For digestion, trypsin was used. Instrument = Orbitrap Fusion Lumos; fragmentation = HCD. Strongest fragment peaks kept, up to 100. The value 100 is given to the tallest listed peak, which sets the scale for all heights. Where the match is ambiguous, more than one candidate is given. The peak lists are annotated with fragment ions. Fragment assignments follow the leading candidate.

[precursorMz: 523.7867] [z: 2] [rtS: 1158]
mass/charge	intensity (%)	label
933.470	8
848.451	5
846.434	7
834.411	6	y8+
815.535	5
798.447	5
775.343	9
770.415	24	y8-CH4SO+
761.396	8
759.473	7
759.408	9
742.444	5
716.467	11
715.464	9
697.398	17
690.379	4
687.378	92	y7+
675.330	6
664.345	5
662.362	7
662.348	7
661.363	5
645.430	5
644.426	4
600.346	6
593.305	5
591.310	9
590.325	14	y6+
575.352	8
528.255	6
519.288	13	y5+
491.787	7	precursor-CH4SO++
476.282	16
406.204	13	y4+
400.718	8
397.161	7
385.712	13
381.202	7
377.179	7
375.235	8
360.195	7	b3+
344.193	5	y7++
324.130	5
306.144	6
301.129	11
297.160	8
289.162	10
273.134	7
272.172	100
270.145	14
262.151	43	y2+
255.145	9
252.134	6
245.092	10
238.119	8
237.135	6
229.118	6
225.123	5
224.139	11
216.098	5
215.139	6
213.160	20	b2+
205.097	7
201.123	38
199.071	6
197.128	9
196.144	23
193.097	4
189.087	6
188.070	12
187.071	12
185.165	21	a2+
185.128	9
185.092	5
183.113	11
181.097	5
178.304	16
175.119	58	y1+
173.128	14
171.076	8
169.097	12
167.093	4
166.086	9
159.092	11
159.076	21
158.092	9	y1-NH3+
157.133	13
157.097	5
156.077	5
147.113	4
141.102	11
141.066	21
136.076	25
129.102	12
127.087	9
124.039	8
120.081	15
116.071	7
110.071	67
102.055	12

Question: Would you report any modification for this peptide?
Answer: Yes, the peptide has oxidation on M3.

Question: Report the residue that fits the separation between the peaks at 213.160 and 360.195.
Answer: Measured gap 147.035 versus residue mass 147.035: a match to methionine (M) with oxidation.

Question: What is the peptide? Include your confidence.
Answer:
#1 LVM(+15.99)PALGSSR: 99%

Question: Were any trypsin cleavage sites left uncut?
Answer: There are none.

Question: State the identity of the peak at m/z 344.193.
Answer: Assignment for m/z 344.193: y7++, i.e. the last 7 residues (PALGSSR), charge 2+.

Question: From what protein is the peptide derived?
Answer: Methanethiol oxidase (O3P69_017944, A0AAW0TJJ4), residues 92 to 101.